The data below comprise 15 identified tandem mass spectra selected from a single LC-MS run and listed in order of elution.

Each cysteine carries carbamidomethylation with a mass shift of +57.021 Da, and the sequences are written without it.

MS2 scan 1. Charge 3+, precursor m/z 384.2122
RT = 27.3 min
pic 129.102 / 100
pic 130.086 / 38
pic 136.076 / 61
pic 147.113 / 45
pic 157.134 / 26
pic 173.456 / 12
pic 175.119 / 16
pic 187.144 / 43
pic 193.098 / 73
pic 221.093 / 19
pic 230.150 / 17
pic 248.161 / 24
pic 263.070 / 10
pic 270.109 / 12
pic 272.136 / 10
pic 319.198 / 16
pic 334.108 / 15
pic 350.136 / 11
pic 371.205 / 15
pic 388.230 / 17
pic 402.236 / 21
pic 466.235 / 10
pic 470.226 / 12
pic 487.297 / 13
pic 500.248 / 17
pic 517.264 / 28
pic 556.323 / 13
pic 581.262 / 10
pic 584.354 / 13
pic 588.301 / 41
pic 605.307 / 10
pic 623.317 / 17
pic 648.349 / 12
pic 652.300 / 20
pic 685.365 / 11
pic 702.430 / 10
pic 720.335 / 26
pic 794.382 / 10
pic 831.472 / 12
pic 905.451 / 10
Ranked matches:
* VGYEVRDGKK [0.90]
Mods: none
Calculated monoisotopic mass: 1149.6142 Da
Share of listed intensity explained: 35%
Backbone bonds with an ion: 3 of 9
Taxon: Fusobacterium nucleatum
Annotation:
147.113: y1
702.430: y6
831.472: y7
130.086: y1-NH3
129.102: a2
350.136: int GYE
371.205: int VRD
500.248: int EVRD
136.076: imm Y

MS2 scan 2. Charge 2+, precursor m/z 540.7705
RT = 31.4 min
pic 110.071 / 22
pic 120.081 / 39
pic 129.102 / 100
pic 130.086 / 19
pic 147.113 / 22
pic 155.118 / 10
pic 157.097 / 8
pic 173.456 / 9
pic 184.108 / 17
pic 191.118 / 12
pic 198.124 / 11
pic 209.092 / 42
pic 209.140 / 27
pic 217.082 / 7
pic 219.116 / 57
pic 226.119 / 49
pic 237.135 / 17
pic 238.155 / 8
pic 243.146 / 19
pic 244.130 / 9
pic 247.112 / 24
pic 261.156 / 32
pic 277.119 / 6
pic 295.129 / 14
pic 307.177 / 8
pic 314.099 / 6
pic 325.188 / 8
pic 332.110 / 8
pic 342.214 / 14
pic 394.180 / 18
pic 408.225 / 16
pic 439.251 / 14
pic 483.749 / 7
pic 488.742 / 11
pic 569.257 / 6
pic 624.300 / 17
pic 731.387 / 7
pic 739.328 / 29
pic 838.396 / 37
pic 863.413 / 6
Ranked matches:
* NKVDSEFNK [0.99]
Mods: none
Calculated monoisotopic mass: 1079.5247 Da
Share of listed intensity explained: 56%
Backbone bonds with an ion: 7 of 8
Taxon: Fusobacterium nucleatum
Annotation:
147.113: y1
261.156: y2
408.225: y3
624.300: y5
739.328: y6
838.396: y7
483.749: y8(2+)
243.146: b2
342.214: b3
129.102: y1-H2O
130.086: y1-NH3
244.130: y2-NH3
226.119: b2-NH3
325.188: b3-NH3
217.082: int SE
277.119: int EF
314.099: int DSE-H2O
332.110: int DSE
120.081: imm F

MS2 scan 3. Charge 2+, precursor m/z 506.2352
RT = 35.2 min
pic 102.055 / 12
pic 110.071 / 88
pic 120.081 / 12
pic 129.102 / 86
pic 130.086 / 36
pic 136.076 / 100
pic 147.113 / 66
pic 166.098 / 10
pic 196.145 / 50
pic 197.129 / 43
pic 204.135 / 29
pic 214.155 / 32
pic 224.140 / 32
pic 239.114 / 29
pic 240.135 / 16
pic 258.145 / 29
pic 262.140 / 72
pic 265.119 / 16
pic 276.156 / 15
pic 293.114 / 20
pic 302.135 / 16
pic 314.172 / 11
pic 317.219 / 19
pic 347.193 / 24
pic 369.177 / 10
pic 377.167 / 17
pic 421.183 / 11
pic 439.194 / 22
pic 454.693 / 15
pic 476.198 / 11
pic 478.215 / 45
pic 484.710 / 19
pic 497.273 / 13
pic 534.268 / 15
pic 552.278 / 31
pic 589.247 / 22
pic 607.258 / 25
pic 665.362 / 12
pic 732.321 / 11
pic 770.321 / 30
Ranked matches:
* QLYETDDK [0.99]
Mods: none
Calculated monoisotopic mass: 1010.4557 Da
Share of listed intensity explained: 53%
Backbone bonds with an ion: 6 of 7
Taxon: Fusobacterium nucleatum
Annotation:
147.113: y1
262.140: y2
377.167: y3
478.215: y4
607.258: y5
770.321: y6
129.102: y1-H2O
130.086: y1-NH3
589.247: y5-H2O
224.140: b2-H2O
732.321: b6-H2O
214.155: a2
265.119: int YE-CO
293.114: int YE
102.055: imm E
136.076: imm Y
Another precursor seems to contribute: HTAEIIAEK [z=2] - b2 239.114, y2 276.156, y3 347.193, b4 439.194, b5 552.278, b6 665.362

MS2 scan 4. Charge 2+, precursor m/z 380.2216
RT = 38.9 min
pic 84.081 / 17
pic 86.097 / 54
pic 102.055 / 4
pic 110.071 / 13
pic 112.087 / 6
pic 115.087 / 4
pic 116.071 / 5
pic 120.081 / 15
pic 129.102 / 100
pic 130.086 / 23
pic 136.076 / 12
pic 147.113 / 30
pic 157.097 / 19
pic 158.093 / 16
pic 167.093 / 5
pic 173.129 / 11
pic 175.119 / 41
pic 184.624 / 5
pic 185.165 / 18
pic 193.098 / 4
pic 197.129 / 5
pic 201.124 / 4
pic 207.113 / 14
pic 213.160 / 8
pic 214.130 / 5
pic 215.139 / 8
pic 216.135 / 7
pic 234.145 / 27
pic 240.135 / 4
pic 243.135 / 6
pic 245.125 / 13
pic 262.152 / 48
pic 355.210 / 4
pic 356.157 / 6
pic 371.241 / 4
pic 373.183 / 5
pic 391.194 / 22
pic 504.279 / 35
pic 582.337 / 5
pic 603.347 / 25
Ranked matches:
* GVVLESR [0.99]
Mods: none
Calculated monoisotopic mass: 758.4287 Da
Share of listed intensity explained: 65%
Backbone bonds with an ion: 5 of 6
Taxon: Fusobacterium nucleatum
Annotation:
175.119: y1
262.152: y2
391.194: y3
504.279: y4
603.347: y5
157.097: b2
158.093: y1-NH3
245.125: y2-NH3
373.183: y3-H2O
129.102: a2
185.165: int VL-CO
213.160: int VL
215.139: int LE-CO
243.135: int LE
86.097: imm L/I
102.055: imm E
112.087: imm R-NH3

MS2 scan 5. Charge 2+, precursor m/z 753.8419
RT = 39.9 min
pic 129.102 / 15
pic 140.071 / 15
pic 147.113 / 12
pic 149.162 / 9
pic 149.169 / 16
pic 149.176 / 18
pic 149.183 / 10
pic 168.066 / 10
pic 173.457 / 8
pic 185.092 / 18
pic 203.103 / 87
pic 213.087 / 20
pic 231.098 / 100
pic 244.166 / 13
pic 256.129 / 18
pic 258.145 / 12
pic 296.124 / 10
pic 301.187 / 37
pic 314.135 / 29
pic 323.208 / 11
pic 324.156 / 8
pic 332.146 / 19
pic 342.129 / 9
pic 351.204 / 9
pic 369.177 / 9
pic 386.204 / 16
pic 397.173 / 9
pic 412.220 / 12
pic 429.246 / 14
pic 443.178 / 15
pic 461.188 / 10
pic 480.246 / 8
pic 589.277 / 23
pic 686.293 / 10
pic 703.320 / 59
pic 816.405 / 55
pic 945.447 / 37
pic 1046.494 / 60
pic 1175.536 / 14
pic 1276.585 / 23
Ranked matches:
* TETETEINCQGPK [0.99]
Mods: only the fixed ones
Calculated monoisotopic mass: 1505.6668 Da
Share of listed intensity explained: 75%
Backbone bonds with an ion: 11 of 12
Taxon: Fusobacterium nucleatum
Annotation:
147.113: y1
244.166: y2
301.187: y3
429.246: y4
589.277: y5
703.320: y6
816.405: y7
945.447: y8
1046.494: y9
1175.536: y10
1276.585: y11
231.098: b2
332.146: b3
461.188: b4
129.102: y1-H2O
412.220: y4-NH3
686.293: y6-NH3
213.087: b2-H2O
314.135: b3-H2O
443.178: b4-H2O
203.103: a2

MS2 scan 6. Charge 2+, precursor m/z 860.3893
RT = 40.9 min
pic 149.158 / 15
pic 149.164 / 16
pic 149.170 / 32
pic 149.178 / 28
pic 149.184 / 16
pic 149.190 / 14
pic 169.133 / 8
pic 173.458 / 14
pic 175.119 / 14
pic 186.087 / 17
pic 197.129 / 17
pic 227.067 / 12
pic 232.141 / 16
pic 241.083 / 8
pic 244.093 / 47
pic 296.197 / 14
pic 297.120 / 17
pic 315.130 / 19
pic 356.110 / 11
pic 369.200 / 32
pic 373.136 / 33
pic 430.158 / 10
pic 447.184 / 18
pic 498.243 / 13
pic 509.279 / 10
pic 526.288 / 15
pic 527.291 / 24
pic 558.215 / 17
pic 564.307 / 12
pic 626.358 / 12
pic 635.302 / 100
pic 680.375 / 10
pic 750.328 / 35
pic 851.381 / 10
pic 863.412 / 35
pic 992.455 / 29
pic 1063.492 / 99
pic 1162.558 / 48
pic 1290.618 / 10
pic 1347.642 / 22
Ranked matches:
* DQEGQVAEIDHEHGR [0.99]
Mods: none
Calculated monoisotopic mass: 1718.7608 Da
Share of listed intensity explained: 70%
Backbone bonds with an ion: 13 of 14
Taxon: Fusobacterium nucleatum
Annotation:
175.119: y1
232.141: y2
369.200: y3
498.243: y4
635.302: y5
750.328: y6
863.412: y7
992.455: y8
1063.492: y9
1162.558: y10
1290.618: y11
1347.642: y12
244.093: b2
373.136: b3
430.158: b4
558.215: b5
227.067: b2-NH3
356.110: b3-NH3
851.381: precursor-H2O(2+)
186.087: int GQ
297.120: int QEG-H2O
315.130: int QEG

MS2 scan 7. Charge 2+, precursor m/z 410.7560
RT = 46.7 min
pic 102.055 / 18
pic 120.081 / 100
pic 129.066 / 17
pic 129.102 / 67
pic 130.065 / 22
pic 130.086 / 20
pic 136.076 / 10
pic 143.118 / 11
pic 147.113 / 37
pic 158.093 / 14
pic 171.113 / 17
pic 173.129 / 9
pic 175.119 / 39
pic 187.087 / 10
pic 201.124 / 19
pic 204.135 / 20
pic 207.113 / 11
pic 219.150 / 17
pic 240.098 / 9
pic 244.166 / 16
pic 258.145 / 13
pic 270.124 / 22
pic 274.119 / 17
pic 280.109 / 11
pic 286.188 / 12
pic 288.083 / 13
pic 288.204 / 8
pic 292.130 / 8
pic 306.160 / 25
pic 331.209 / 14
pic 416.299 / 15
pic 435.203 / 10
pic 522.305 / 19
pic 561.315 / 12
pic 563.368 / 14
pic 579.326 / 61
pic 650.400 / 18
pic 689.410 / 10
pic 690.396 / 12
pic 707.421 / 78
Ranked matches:
* IGSFLRK [0.99]
Mods: none
Calculated monoisotopic mass: 819.4967 Da
Share of listed intensity explained: 51%
Backbone bonds with an ion: 5 of 6
Taxon: Fusobacterium nucleatum
Annotation:
147.113: y1
416.299: y3
563.368: y4
650.400: y5
707.421: y6
171.113: b2
258.145: b3
129.102: y1-H2O
130.086: y1-NH3
286.188: y2-NH3
689.410: y6-H2O
690.396: y6-NH3
143.118: a2
274.119: int GSF-H2O
292.130: int GSF
120.081: imm F

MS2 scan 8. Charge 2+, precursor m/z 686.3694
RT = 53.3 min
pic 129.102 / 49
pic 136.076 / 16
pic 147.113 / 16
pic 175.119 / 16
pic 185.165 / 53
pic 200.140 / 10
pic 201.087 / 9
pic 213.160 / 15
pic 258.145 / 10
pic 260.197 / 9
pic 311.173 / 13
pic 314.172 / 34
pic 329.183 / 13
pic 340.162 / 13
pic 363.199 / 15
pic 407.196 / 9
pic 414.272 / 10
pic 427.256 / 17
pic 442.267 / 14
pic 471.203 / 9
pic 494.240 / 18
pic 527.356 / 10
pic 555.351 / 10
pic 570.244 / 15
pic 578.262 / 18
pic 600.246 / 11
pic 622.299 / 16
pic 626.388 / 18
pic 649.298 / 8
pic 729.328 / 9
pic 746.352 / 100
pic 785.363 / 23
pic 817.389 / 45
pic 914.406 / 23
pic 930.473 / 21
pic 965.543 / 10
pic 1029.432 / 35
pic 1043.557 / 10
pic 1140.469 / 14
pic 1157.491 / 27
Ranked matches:
* KAELLAPAGNMEK [0.99]
Mods: none
Calculated monoisotopic mass: 1370.7228 Da
Share of listed intensity explained: 63%
Backbone bonds with an ion: 9 of 12
Taxon: Fusobacterium nucleatum
Annotation:
147.113: y1
407.196: y3
578.262: y5
649.298: y6
746.352: y7
817.389: y8
930.473: y9
1043.557: y10
200.140: b2
329.183: b3
442.267: b4
555.351: b5
626.388: b6
965.543: b10
129.102: y1-H2O
258.145: y2-H2O
729.328: y7-NH3
311.173: b3-H2O
414.272: a4
527.356: a5
201.087: int AE
314.172: int AEL
340.162: int PAGN
427.256: int AELL
471.203: int PAGNM
600.246: int PAGNME
Another precursor seems to contribute: VIQDEYQMSTR [z=2] - y1 175.119, b2 213.160, y3 363.199, y4 494.240, y5 622.299, y6 785.363, y7 914.406, y8 1029.432, y9 1157.491

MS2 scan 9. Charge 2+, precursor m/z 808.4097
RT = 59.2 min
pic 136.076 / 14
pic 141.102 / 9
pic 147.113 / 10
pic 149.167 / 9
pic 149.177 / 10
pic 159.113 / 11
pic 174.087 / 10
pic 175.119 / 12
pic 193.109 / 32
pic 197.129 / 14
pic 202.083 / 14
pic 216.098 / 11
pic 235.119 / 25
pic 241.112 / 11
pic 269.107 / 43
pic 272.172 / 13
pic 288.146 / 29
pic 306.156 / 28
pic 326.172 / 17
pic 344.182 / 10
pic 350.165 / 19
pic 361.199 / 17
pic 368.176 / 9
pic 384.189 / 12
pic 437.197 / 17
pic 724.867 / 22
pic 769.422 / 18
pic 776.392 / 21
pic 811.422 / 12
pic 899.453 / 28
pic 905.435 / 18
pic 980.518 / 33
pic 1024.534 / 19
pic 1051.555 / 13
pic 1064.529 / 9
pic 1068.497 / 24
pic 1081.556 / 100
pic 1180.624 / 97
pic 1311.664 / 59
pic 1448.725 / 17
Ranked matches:
* SVNTYAPNPSNINPK [0.90]
Mods: none
Calculated monoisotopic mass: 1614.8002 Da
Share of listed intensity explained: 12%
Backbone bonds with an ion: 4 of 14
Taxon: Fusobacterium nucleatum
Annotation:
147.113: y1
769.422: y7
980.518: y9
1051.555: y10
384.189: b4-H2O
159.113: a2
136.076: imm Y

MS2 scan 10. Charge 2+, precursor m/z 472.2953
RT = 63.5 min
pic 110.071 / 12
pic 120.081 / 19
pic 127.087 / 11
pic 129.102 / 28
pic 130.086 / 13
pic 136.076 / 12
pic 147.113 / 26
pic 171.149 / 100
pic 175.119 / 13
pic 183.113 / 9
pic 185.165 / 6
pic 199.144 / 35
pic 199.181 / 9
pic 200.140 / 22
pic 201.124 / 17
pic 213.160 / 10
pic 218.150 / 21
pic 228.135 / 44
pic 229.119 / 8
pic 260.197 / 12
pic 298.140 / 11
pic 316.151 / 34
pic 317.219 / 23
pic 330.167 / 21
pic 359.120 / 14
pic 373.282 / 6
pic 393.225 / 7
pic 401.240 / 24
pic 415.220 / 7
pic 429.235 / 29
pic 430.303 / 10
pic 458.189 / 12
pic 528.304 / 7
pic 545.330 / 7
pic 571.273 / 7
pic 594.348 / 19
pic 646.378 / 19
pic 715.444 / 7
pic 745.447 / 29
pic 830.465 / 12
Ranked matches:
* VVVTDIVAK [0.99]
Mods: none
Calculated monoisotopic mass: 942.5750 Da
Share of listed intensity explained: 66%
Backbone bonds with an ion: 7 of 8
Taxon: Fusobacterium nucleatum
Annotation:
147.113: y1
218.150: y2
317.219: y3
430.303: y4
545.330: y5
646.378: y6
745.447: y7
199.144: b2
129.102: y1-H2O
130.086: y1-NH3
200.140: y2-H2O
201.124: y2-NH3
528.304: y5-NH3
171.149: a2
185.165: int IV-CO
213.160: int IV
229.119: int DI
298.140: int VTD-H2O
316.151: int VTD
330.167: int TDI
415.220: int VVTD
429.235: int VTDI

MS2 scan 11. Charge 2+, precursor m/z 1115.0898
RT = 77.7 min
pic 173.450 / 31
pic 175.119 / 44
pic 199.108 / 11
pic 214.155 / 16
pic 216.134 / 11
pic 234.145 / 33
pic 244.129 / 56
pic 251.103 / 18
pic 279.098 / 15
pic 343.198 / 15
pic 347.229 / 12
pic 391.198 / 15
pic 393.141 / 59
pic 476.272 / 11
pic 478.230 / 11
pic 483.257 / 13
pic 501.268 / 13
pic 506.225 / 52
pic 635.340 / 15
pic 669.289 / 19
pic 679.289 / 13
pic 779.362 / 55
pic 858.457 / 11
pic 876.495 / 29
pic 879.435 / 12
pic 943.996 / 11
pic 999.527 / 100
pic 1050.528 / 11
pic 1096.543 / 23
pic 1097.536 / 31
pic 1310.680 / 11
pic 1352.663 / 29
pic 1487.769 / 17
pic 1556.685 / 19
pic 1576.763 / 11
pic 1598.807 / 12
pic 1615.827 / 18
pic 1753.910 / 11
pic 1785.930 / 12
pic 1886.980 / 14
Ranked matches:
* SGVVTGIQSSGLREPLGDEISK [0.90]
Mods: none
Calculated monoisotopic mass: 2228.1648 Da
Share of listed intensity explained: 29%
Backbone bonds with an ion: 10 of 21
Taxon: Fusobacterium nucleatum
Annotation:
234.145: y2
347.229: y3
476.272: y4
858.457: y8
1487.769: y14
1615.827: y15
1785.930: y17
1886.980: y18
943.996: y18(2+)
244.129: b3
343.198: b4
501.268: b6
1753.910: b18
1598.807: y15-NH3
483.257: b6-H2O
216.134: a3

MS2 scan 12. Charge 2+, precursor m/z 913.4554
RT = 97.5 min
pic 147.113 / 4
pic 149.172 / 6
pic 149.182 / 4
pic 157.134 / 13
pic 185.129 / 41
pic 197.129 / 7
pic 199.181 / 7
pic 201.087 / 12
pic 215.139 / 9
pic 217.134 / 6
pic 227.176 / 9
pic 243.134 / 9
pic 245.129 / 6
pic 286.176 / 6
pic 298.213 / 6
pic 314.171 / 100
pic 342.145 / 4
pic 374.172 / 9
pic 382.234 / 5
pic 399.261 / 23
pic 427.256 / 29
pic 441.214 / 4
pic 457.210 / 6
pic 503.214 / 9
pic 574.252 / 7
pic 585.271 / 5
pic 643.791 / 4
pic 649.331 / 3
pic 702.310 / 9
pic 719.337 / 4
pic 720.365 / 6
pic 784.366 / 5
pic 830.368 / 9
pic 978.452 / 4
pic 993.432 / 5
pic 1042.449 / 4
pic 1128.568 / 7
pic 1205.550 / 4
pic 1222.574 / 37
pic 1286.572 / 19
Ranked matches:
* LAEIIPFEEAQQYM[Oxidation]K [0.99]
Mods: oxidation on M14
Calculated monoisotopic mass: 1824.8968 Da
Share of listed intensity explained: 86%
Backbone bonds with an ion: 9 of 14
Annotation:
147.113: y1
457.210: y3
585.271: y4
784.366: y6
1042.449: y8
1286.572: y10
643.791: y10(2+)
185.129: b2
314.171: b3
427.256: b4
649.331: y5-CH4SO
720.365: y6-CH4SO
978.452: y8-CH4SO
1222.574: y10-CH4SO
157.134: a2
286.176: a3
399.261: a4
199.181: int II-CO
201.087: int AE
215.139: int EI-CO
217.134: int PF-CO
227.176: int II
243.134: int EI
245.129: int PF
374.172: int PFE
503.214: int PFEE
574.252: int PFEEA
702.310: int PFEEAQ

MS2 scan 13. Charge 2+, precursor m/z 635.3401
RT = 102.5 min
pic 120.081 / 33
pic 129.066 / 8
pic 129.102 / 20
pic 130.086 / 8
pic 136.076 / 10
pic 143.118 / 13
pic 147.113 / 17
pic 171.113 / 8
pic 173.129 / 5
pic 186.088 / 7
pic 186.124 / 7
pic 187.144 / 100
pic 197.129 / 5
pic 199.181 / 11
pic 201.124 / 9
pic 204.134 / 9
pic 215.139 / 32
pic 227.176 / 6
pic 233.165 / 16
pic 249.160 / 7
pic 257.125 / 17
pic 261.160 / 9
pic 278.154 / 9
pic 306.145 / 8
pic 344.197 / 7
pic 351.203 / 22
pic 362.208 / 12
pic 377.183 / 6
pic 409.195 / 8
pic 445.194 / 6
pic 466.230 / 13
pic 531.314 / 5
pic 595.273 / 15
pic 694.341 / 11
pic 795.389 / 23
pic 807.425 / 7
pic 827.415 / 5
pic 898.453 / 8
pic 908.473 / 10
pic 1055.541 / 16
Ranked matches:
* TIFLTVEDFGK [0.99]
Mods: none
Calculated monoisotopic mass: 1268.6653 Da
Share of listed intensity explained: 74%
Backbone bonds with an ion: 9 of 10
Taxon: Fusobacterium nucleatum
Annotation:
147.113: y1
204.134: y2
351.203: y3
466.230: y4
595.273: y5
694.341: y6
795.389: y7
908.473: y8
1055.541: y9
215.139: b2
362.208: b3
129.102: y1-H2O
130.086: y1-NH3
186.124: y2-H2O
197.129: b2-H2O
344.197: b3-H2O
187.144: a2
173.129: int TV-CO
201.124: int TV
233.165: int IF-CO
261.160: int IF
445.194: int TVED
120.081: imm F
Another precursor seems to contribute: AGQLASFALMMK [z=2] - b2 129.066, b3 257.125, y2 278.154, y3 409.195, y7 827.415, y8 898.453

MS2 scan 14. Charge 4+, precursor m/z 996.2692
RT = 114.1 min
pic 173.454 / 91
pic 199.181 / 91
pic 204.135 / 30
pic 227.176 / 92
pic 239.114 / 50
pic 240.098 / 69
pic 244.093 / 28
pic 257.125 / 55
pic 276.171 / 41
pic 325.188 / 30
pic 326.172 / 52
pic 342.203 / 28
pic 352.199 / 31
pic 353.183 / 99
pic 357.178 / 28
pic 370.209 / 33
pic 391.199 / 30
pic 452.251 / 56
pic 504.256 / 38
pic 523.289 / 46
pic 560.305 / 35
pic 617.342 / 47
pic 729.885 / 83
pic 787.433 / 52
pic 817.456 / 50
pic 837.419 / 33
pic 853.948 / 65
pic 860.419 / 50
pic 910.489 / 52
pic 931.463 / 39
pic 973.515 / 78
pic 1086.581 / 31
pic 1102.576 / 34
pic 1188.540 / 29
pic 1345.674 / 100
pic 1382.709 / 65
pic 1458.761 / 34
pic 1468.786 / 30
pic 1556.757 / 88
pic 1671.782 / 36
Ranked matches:
* QQLVAVVDRFENPVEIVVFKDPNNEESVNIENAVK [0.90]
Mods: none
Calculated monoisotopic mass: 3981.0484 Da
Share of listed intensity explained: 57%
Backbone bonds with an ion: 8 of 34
Taxon: Fusobacterium nucleatum
Annotation:
560.305: y5
787.433: y7
1102.576: y10
1345.674: y12
1556.757: y14
1671.782: y15
257.125: b2
370.209: b3
239.114: b2-H2O
240.098: b2-NH3
352.199: b3-H2O
353.183: b3-NH3
452.251: b4-NH3
523.289: b5-NH3
1382.709: b12-NH3
853.948: b15-H2O(2+)
910.489: b16-H2O(2+)
244.093: int EN
276.171: int FK
326.172: int PVE
342.203: int VEI
357.178: int NIE
391.199: int FKD

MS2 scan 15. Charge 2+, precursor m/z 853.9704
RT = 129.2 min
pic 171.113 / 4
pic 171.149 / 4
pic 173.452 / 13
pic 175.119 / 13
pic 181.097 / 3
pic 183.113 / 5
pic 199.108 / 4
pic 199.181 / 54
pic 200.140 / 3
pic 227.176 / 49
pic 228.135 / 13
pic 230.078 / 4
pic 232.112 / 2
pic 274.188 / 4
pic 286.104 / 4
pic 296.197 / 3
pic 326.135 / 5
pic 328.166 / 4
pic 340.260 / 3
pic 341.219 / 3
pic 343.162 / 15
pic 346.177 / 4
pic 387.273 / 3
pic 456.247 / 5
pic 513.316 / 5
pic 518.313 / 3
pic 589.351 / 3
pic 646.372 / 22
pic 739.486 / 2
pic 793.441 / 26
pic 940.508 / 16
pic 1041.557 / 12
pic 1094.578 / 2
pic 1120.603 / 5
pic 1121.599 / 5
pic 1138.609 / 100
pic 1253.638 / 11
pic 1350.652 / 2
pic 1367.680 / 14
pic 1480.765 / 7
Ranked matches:
* ILLNDPTFFGAMLVR [0.99]
Mods: none
Calculated monoisotopic mass: 1705.9225 Da
Share of listed intensity explained: 90%
Backbone bonds with an ion: 13 of 14
Taxon: Fusobacterium nucleatum
Annotation:
175.119: y1
274.188: y2
387.273: y3
518.313: y4
589.351: y5
646.372: y6
793.441: y7
940.508: y8
1041.557: y9
1138.609: y10
1253.638: y11
1367.680: y12
1480.765: y13
227.176: b2
340.260: b3
1120.603: y10-H2O
1350.652: y12-NH3
199.181: a2
171.113: int PT-CO
181.097: int PT-H2O
199.108: int PT
200.140: int LN-CO
228.135: int LN
230.078: int ND
328.166: int PTF-H2O
341.219: int LLN
343.162: int LND
346.177: int PTF
456.247: int LLND
1121.599: y10-H2O M+1

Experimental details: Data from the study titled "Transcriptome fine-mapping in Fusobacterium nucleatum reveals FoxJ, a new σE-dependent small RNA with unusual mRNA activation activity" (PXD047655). Organism of origin: Fusobacterium nucleatum subsp. nucleatum ATCC 23726. Sample conditions: strain: ATCC 23726; material: cells; genome: NZ_CP028109.1. The proteins were cleaved with trypsin. Measured on Orbitrap Fusion (HCD).